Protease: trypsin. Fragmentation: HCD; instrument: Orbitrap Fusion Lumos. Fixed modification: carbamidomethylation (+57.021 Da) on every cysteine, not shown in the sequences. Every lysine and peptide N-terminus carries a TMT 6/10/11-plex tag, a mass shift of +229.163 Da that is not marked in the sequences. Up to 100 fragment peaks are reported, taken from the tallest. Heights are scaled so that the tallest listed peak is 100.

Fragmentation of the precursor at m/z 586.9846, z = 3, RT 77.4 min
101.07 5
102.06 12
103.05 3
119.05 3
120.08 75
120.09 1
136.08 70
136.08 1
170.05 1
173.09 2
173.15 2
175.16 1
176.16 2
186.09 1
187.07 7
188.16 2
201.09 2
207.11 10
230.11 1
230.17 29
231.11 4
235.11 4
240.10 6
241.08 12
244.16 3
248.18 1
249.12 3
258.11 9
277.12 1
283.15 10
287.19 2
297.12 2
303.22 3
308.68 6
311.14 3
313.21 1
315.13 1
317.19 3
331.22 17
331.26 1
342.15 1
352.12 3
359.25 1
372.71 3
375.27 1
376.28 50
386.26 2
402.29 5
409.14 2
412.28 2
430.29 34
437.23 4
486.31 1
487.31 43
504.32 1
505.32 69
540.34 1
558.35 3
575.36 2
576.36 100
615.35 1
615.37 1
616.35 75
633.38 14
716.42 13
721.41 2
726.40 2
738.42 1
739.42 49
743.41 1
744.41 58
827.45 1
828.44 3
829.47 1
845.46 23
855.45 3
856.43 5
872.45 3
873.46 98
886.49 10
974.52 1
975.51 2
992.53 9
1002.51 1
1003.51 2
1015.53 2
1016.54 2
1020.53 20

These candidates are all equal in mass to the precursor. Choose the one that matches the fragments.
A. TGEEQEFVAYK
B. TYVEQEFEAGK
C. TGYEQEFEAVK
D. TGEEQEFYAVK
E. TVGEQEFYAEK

The answer is E.

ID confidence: 99%
Annotation:
y1+: 376.28
y2+: 505.32
y3+: 576.36
y4+: 739.42
y5+: 886.49
y6+: 1015.53
b1+: 331.22
b2+: 430.29
b3+: 487.31
b4+: 616.35
b5+: 744.41
b6+: 873.46
b7+: 1020.53
y1-NH3+: 359.25
y2-H2O++: 244.16
y3-H2O+: 558.35
y4-H2O+: 721.41
b2-H2O+: 412.28
b5-H2O+: 726.40
b6-H2O+: 855.45
b6-NH3+: 856.43
b7-H2O+: 1002.51
b7-NH3+: 1003.51
a1+: 303.22
a2+: 402.29
a5+: 716.42
a6+: 845.46
a7+: 992.53
internal AE-CO: 173.09
internal GE: 187.07
internal AE: 201.09
internal YA-CO: 207.11
internal EQ-CO: 230.11
internal YA: 235.11
internal EQ-H2O: 240.10
internal EF-CO: 249.12
internal EQ: 258.11
internal EF: 277.12
internal FY-CO: 283.15
internal GEQ-H2O: 297.12
internal FY: 311.14
internal GEQ: 315.13
imm. Q: 101.07
imm. E: 102.06
imm. F: 120.08
imm. Y: 136.08
cleaved tag: 230.17
y6+ isotope: 1016.54